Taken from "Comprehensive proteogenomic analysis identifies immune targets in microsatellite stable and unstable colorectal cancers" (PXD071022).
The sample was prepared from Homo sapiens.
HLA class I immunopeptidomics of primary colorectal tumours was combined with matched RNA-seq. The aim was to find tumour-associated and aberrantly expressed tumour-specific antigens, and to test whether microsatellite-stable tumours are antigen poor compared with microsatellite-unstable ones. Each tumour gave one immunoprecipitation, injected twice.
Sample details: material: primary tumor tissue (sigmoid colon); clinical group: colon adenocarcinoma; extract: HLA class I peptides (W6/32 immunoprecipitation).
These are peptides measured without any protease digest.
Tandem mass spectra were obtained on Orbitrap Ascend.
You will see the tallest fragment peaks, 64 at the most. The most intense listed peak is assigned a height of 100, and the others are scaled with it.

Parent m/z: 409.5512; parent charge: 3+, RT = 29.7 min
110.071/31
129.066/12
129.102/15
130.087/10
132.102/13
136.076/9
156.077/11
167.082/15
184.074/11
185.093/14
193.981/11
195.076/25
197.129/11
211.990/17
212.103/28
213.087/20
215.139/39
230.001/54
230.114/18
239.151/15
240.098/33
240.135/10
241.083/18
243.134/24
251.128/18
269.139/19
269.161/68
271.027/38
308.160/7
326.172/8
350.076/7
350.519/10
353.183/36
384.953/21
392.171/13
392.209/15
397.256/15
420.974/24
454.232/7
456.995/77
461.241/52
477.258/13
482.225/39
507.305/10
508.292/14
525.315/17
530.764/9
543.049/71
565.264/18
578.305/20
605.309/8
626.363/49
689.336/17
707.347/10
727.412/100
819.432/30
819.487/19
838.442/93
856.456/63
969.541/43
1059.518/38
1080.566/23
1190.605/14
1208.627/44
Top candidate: QELETTQKHL
Est. probability: 99%
Chemical formula: C52H87N15O19; Calculated mass: 1225.6303 Da; Error: +1.2 ppm; Bond coverage: 8 of 9; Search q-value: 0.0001; Source protein: Kinesin-like protein KIF11 (KIF11, P52732); Location: 459-468; Observed mass: 1225.632 Da; Order taken from the database: Q1-E2
Fragment ions: y6 at 727.412, y7-18 at 838.442, y2 at 269.161, y7 at 856.456, y5 at 626.363, y8 at 969.541, internal EL-28 at 215.139, b4-18 at 482.225, b3-18 at 353.183, b2-18 at 240.098, Imm-H at 110.071, internal EL at 243.134, y9-18 at 1080.566, b2-17 at 241.083, a2 at 230.114, y4 at 525.315, y3 at 397.256, y4-17 at 508.292, y1 at 132.102, y4-18 at 507.305